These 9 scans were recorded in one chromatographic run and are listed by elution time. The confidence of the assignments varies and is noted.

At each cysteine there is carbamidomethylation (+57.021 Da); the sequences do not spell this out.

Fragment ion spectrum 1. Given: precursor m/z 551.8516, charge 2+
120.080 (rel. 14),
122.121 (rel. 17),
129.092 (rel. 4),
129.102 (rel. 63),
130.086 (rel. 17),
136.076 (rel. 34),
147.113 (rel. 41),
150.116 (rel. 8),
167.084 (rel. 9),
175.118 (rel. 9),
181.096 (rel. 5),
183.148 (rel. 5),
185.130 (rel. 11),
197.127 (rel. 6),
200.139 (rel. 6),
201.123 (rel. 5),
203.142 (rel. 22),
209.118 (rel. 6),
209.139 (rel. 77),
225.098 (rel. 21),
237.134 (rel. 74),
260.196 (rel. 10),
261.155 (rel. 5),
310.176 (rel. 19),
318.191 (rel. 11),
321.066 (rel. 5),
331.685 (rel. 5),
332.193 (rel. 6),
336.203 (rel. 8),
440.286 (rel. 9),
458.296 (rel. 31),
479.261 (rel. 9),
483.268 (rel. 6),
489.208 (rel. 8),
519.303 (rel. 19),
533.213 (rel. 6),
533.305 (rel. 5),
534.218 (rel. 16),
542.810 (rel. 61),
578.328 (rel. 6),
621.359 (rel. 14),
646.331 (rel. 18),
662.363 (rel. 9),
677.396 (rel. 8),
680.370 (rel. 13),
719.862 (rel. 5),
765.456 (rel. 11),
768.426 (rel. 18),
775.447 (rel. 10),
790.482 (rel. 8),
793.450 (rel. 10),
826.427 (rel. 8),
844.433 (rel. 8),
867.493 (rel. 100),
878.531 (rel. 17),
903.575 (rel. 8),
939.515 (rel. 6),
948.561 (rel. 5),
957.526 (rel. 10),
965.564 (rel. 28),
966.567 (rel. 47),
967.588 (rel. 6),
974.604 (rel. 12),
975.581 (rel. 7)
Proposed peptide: KAILVVFANK, probability 0.90
Peak labels: 147.113 y1, 261.155 y2, 332.193 y3, 479.261 y4, 578.328 y5, 677.396 y6, 790.482 y7, 974.604 y9, 200.139 b2, 129.102 y1-18, 130.086 y1-17, 120.080 imm F
Likely also present: HVVFYPTLK [z=2] - 237.134 b2, 260.196 y2, 336.203 b3, 458.296 y4, 483.268 b4, 621.359 y5, 646.331 b5, 768.426 y6, 844.433 b7, 867.493 y7, 966.567 y8

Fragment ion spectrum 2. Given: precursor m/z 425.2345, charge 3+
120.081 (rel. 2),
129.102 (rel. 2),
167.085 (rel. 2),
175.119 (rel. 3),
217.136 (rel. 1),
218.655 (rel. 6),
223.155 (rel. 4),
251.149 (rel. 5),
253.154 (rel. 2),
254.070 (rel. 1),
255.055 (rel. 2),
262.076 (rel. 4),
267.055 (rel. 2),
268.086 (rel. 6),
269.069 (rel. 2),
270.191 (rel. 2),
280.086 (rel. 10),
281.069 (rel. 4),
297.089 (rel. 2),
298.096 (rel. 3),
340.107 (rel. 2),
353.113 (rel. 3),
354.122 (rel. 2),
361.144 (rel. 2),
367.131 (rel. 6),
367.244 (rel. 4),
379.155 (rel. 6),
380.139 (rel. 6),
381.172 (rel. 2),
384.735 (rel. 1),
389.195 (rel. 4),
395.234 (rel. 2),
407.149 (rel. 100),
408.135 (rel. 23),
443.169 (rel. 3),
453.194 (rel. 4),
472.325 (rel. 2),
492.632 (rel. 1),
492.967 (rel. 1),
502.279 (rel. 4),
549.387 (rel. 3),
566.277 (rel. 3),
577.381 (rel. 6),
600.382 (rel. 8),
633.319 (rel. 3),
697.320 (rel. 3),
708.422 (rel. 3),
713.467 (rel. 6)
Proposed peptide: LRPPIMIM[Oxidation]MR, probability 0.50; LRPPIMIMM[Oxidation]R, probability 0.40
Same sequence; the site is what is uncertain.
Peak labels (top candidate): 175.119 y1, 453.194 y3, 566.277 y4, 697.320 y5, 270.191 b2, 367.244 b3, 577.381 b5, 708.422 b6, 389.195 y3-64, 502.279 y4-64, 633.319 y5-64, 549.387 a5

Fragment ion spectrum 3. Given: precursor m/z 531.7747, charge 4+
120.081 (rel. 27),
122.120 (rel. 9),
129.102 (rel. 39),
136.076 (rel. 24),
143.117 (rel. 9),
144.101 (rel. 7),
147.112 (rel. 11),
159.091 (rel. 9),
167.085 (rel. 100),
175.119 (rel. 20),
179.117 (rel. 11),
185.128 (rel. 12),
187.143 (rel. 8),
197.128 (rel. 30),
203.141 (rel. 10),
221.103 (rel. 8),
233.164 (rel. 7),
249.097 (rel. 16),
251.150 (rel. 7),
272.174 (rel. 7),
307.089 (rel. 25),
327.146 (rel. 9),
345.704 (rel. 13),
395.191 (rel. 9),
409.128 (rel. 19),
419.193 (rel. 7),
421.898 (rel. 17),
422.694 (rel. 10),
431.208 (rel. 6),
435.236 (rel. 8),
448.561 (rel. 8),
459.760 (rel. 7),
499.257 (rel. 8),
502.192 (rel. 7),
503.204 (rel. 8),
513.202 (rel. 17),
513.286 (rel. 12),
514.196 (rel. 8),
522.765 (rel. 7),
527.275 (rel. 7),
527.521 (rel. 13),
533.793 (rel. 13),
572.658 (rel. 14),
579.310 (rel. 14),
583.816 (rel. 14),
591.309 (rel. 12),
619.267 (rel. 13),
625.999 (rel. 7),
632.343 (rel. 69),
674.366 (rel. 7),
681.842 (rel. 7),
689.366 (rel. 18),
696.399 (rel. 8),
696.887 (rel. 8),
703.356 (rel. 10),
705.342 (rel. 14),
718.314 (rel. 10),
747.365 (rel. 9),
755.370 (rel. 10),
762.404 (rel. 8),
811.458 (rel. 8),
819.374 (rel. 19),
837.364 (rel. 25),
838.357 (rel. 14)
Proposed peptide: [Gln->pyro-Glu]-QHCPLKNPTFLDYVRPR, probability 0.99
Peak labels: 175.119 y1, 272.174 y2, 345.704 y5^2, 459.760 y7^2, 583.816 y9^2, 632.343 y10^2, 421.898 y10^3, 689.366 y11^2, 572.658 y14^3, 625.999 y15^3, 249.097 b2, 409.128 b3, 619.267 b5, 747.365 b6, 431.208 b7^2, 422.694 b7-17^2, 221.103 a2, 527.275 precursor-18^4, 527.521 precursor-17^4, 120.081 imm F, 136.076 imm Y

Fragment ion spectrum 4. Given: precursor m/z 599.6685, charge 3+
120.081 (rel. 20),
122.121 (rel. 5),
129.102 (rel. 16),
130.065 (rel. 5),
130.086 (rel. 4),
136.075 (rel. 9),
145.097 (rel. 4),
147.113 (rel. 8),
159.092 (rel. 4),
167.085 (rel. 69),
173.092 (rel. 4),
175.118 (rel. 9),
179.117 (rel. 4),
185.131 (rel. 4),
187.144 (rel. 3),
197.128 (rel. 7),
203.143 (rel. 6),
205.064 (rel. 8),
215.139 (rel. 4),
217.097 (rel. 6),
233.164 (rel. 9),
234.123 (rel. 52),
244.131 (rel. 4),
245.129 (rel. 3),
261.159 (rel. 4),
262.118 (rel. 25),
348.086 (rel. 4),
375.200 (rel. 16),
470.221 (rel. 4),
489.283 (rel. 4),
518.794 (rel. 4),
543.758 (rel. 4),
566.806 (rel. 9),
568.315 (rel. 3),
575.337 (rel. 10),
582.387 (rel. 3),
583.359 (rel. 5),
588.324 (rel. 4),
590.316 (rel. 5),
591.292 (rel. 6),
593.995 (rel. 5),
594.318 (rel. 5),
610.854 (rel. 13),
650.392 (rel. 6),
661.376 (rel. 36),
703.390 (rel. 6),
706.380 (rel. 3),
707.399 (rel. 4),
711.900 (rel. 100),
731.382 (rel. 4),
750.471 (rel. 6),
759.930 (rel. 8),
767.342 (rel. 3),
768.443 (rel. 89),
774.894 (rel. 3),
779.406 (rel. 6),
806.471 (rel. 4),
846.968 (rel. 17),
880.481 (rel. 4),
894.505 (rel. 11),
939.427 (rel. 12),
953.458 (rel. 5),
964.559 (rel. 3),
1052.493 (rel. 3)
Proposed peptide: NFLTTAIRPHGIFGPR, probability 0.99
Peak labels: 175.118 y1, 880.481 y8, 518.794 y9^2, 575.337 y10^2, 610.854 y11^2, 711.900 y13^2, 768.443 y14^2, 262.118 b2, 375.200 b3, 661.376 b12^2, 703.390 y13-17^2, 759.930 y14-17^2, 234.123 a2, 593.995 precursor-17^3, 145.097 internal-TA-28, 173.092 internal-TA, 187.144 internal-LT-28, 197.128 internal-LT-18, 215.139 internal-LT, 233.164 internal-FL-28, 261.159 internal-FL, 120.081 imm F

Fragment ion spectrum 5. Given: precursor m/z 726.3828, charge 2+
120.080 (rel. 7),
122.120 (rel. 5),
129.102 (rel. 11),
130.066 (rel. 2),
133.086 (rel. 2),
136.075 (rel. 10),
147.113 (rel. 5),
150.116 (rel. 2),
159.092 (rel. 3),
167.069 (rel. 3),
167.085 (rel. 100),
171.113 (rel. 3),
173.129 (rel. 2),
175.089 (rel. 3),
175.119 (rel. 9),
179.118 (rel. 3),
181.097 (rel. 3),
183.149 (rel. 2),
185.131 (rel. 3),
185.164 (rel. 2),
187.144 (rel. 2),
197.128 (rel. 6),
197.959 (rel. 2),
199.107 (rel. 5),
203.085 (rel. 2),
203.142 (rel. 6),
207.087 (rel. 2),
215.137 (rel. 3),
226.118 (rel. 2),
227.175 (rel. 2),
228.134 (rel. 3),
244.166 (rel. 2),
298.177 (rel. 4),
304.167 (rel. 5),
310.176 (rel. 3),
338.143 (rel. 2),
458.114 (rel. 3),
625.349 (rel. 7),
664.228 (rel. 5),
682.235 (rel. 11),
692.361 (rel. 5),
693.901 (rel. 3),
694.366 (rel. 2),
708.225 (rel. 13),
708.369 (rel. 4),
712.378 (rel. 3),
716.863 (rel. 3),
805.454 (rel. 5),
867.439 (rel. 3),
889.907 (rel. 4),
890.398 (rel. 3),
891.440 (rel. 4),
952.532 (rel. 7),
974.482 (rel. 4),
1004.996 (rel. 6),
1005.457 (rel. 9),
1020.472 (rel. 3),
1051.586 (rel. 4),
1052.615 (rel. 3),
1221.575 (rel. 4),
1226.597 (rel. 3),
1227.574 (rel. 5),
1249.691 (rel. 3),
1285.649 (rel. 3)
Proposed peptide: MAPTVFLSM[Oxidation]TPLK, probability 0.90
Peak labels: 147.113 y1, 692.361 y6, 805.454 y7, 952.532 y8, 1051.586 y9, 1249.691 y11, 625.349 y11^2, 203.085 b2, 129.102 y1-18, 175.089 a2, 120.080 imm F

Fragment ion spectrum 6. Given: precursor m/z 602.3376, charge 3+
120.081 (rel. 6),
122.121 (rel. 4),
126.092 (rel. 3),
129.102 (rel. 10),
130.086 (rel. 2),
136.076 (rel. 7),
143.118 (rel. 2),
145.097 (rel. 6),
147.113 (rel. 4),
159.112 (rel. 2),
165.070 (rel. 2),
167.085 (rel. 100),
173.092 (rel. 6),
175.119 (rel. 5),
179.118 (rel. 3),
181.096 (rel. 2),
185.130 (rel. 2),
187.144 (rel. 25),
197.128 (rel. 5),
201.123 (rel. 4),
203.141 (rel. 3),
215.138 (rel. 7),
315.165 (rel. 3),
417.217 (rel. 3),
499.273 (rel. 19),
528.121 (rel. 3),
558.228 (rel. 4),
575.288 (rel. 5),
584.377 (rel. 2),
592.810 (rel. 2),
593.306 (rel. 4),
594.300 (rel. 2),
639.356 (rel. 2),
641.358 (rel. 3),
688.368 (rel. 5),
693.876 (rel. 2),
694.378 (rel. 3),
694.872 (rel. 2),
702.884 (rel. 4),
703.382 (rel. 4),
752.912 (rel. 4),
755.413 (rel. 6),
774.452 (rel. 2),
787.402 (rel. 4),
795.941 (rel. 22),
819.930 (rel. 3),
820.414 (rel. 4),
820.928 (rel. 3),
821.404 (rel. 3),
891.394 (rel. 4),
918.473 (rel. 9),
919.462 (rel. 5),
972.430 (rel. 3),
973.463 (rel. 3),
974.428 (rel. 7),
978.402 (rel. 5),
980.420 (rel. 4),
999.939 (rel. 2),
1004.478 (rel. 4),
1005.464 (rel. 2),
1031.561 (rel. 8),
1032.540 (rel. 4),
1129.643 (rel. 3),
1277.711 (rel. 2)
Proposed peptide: TISVQFNQLFLRPNK, probability 0.90
Peak labels: 147.113 y1, 774.452 y6, 1129.643 y9, 702.884 y11^2, 795.941 y13^2, 215.138 b2, 918.473 b8, 1031.561 b9, 129.102 y1-18, 130.086 y1-17, 694.378 y11-17^2, 197.128 b2-18, 187.144 a2, 315.165 internal-SVQ, 120.081 imm F, 703.382 y11^2 M+1

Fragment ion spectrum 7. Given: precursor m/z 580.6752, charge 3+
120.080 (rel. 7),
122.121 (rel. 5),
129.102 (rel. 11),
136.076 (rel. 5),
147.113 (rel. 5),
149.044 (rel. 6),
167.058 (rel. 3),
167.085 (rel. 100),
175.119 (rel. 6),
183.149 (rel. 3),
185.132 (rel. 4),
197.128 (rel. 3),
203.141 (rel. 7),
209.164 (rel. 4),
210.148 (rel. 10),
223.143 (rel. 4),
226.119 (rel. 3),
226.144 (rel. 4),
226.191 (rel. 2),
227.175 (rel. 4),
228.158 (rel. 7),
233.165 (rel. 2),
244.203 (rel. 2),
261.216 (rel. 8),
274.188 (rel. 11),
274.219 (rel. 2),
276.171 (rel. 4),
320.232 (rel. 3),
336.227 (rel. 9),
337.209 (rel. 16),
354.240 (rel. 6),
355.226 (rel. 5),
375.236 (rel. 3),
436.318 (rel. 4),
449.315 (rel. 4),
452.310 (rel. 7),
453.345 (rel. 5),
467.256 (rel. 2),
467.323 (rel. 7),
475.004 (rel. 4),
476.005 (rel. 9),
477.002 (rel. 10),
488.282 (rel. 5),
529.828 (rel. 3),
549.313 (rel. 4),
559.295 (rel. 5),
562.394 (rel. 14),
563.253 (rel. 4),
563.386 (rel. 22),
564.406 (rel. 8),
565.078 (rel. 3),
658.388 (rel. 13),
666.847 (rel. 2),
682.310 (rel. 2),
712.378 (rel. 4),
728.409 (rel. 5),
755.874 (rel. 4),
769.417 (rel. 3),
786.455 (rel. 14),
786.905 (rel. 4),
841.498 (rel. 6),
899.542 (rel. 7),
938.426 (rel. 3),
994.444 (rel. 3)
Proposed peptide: FKVPQQILQGLVDVR, probability 0.99
Peak labels: 175.119 y1, 274.188 y2, 488.282 y4, 658.388 y6, 786.455 y7, 899.542 y8, 276.171 b2, 375.236 b3, 728.409 b6, 841.498 b7, 769.417 y7-17, 120.080 imm F

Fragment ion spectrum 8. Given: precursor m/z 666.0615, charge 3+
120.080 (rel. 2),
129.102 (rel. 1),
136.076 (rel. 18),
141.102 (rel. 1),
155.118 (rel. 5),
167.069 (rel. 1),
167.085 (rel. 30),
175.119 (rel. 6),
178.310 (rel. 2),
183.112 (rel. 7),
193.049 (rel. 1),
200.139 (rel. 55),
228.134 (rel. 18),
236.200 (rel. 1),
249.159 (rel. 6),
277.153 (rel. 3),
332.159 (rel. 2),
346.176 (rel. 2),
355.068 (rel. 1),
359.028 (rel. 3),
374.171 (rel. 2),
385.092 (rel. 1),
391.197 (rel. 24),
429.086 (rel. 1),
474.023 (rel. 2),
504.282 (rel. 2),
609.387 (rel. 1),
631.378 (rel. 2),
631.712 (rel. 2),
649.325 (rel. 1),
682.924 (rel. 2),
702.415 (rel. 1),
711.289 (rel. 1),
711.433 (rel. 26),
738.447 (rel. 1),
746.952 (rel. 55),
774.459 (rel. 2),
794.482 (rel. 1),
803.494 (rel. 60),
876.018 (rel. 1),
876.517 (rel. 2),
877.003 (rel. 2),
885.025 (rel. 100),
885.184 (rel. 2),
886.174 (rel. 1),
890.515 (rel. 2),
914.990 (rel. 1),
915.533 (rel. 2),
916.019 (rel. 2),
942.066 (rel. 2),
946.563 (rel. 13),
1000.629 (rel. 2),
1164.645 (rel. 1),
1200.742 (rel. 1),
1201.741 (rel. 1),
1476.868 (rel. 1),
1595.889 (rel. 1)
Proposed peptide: NLYIAGFSLLLSFLLRR, probability 0.90
Peak labels: 175.119 y1, 609.387 y10^2, 682.924 y11^2, 711.433 y12^2, 746.952 y13^2, 803.494 y14^2, 885.025 y15^2, 228.134 b2, 391.197 b3, 504.282 b4, 774.459 y6-17, 1000.629 y8-17, 1200.742 y10-17, 794.482 y14-18^2, 876.018 y15-18^2, 876.517 y15-17^2, 374.171 b3-17, 200.139 a2, 249.159 internal-LY-28, 277.153 internal-LY, 120.080 imm F, 136.076 imm Y, 1201.741 y10-17 M+1

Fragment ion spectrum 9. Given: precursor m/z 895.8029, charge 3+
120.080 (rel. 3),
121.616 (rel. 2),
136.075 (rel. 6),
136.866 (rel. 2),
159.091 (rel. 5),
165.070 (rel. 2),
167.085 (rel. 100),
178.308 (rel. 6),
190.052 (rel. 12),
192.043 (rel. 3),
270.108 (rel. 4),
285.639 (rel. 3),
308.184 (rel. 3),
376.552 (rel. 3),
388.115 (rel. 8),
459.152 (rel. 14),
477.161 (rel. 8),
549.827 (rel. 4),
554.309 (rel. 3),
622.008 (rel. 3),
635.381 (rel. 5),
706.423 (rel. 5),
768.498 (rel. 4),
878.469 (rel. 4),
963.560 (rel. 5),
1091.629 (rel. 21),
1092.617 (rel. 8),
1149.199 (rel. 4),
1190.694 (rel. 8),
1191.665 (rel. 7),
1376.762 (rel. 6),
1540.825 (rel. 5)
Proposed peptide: [Acetyl]-M[Oxidation]ESALPAAGFLYWVGAGTVAYLALR, probability 0.90
Peak labels: 635.381 y5, 706.423 y6, 963.560 y9, 1091.629 y11, 1190.694 y12, 1376.762 y13, 190.052 b1, 477.161 b4, 388.115 b3-18, 459.152 b4-18, 120.080 imm F, 136.075 imm Y, 159.091 imm W

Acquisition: Sample: Homo sapiens. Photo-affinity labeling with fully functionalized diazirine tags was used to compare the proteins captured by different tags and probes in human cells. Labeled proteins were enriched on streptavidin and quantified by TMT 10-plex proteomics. The digest was prepared with trypsin. MS/MS on Orbitrap Fusion Lumos, fragmentation by HCD.